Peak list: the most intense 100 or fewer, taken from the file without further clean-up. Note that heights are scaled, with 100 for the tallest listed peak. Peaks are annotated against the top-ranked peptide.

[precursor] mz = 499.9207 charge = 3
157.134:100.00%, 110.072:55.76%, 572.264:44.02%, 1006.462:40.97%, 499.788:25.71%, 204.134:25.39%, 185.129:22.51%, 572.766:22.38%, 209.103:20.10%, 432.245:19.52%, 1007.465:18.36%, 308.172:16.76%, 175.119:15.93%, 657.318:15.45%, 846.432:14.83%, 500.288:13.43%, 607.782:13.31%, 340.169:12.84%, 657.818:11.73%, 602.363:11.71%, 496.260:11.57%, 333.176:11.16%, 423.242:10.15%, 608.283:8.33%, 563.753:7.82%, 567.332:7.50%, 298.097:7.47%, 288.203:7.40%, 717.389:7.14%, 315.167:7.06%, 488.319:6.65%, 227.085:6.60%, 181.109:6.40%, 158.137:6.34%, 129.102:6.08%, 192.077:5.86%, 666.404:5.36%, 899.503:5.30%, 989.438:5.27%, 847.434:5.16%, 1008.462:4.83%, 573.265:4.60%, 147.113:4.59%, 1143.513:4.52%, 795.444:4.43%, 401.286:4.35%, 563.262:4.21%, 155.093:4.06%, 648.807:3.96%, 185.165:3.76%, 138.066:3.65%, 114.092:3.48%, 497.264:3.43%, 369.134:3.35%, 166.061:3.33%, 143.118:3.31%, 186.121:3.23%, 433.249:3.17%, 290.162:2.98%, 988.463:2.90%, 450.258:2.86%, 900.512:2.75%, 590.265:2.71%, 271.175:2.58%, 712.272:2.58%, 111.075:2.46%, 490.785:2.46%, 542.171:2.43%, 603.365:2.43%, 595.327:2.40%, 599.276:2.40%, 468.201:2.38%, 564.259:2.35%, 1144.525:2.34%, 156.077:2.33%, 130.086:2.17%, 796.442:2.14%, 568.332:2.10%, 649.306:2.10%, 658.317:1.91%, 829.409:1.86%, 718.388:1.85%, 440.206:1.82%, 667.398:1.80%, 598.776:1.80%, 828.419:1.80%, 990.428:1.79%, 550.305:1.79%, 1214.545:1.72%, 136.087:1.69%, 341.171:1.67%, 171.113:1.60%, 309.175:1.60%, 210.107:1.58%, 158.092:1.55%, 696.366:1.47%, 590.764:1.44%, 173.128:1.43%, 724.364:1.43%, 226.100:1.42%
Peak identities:
ion	m/z
immonium H	110.072
immonium H iso1	111.075
int VA-CO	143.118
a2	157.134
y1-NH3	158.092
a2 iso1	158.137
int VA	171.113
y1	175.119
int AH-CO	181.109
b2	185.129
int AH	209.103
int AH iso1	210.107
y2-NH3	271.175
y2	288.203
int HC(+57.02)	298.097
int VAH	308.172
int VAH iso1	309.175
int NSL	315.167
int AHC(+57.02)	369.134
y3	401.286
int VAHC(+57.02)	468.201
y4	488.319
y9-H2O^2	563.262
y9-NH3^2	563.753
y9-NH3^2 iso1	564.259
y9^2	572.264
y9^2 iso1	572.766
y9^2 iso2	573.265
y10-H2O^2	598.776
y10-H2O^2 iso1	599.276
y5	602.363
y5 iso1	603.365
y10^2	607.782
y10^2 iso1	608.283
y11-NH3^2	648.807
y11-NH3^2 iso1	649.306
y11^2	657.318
y11^2 iso1	657.818
y11^2 iso2	658.317
y6	717.389
y6 iso1	718.388
y7-H2O	828.419
y7-NH3	829.409
y7	846.432
y7 iso1	847.434
y8-NH3	989.438
y8	1006.462
y8 iso1	1007.465
y8 iso2	1008.462
y9	1143.513
y9 iso1	1144.525
Sequences that fit:
1) AIVAHC(+57.02)EDNSLIR | 0.99
Molecular formula: C62H104N20O21S | Mass error: -0.2 ppm | Bonds covered: 11 of 12 | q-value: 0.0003

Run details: Enzyme: trypsin. The instrument in this experiment was Q Exactive HF; ions were fragmented by HCD.